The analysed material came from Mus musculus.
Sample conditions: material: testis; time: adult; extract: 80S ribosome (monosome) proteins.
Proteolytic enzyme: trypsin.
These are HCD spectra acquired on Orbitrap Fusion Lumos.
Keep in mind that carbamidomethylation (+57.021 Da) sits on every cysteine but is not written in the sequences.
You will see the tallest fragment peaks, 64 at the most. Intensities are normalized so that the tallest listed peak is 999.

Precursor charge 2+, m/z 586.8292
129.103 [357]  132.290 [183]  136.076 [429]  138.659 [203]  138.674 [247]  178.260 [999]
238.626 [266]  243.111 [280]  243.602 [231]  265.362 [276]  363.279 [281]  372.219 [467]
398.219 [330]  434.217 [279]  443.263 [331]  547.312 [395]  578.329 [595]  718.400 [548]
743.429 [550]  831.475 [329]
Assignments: 718.40 is y6+; 831.48 is y7+; 243.11 is b2+; 129.10 is y1-H2O+
Putative peptide: QNVLSLLEEK (prob. 90%)
Elemental formula: C51H89N13O18
Error: -0.9 ppm
Bonds covered: 3 of 9
Protein: Fibronectin type 3 and ankyrin repeat domains 1 protein (Fank1, Q9DAM9)
Organism: Mus musculus